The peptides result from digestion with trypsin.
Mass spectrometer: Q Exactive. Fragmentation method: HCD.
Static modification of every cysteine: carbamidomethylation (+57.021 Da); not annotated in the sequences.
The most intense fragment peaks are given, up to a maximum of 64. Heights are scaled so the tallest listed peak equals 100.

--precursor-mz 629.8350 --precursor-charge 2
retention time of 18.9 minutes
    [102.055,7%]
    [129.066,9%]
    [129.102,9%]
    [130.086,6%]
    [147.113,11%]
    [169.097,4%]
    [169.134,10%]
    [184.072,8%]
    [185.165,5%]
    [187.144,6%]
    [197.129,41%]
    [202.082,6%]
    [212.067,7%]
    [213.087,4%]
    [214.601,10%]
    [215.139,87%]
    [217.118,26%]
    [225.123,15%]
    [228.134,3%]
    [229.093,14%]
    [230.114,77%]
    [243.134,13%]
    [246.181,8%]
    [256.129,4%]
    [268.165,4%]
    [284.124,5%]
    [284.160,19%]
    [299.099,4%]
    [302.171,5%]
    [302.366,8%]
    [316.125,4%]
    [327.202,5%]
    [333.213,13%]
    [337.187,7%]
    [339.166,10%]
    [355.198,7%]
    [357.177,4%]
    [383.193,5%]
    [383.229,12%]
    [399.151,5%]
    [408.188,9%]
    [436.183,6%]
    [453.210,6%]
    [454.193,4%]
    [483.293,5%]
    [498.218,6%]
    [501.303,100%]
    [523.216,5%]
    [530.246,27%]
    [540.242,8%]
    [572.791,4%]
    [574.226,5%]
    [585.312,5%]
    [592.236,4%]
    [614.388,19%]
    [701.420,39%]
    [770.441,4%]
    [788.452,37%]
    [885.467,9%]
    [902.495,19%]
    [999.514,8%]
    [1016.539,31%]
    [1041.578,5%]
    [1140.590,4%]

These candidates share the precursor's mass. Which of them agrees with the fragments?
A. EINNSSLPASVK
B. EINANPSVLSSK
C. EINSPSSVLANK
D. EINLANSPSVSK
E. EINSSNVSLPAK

EINNSSLPASVK, option A. Ion matches (b and y): 11 for A, 5 for B, 5 for C, 6 for D and 6 for E.

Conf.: very strong, 99%
Identified fragments: 147.11 (y1), 246.18 (y2), 333.21 (y3), 501.30 (y5), 614.39 (y6), 701.42 (y7), 788.45 (y8), 902.50 (y9), 1016.54 (y10), 243.13 (b2), 357.18 (b3), 129.10 (y1-H2O), 130.09 (y1-NH3), 483.29 (y5-H2O), 770.44 (y8-H2O), 885.47 (y9-NH3), 999.51 (y10-NH3), 225.12 (b2-H2O), 339.17 (b3-H2O), 453.21 (b4-H2O), 454.19 (b4-NH3), 540.24 (b5-H2O), 102.06 (a1), 215.14 (a2), 169.10 (int. PA), 184.07 (int. NS-H2O), 202.08 (int. NS), 228.13 (int. IN), 229.09 (int. NN), 256.13 (int. PAS), 316.13 (int. NNS), 355.20 (int. PASV)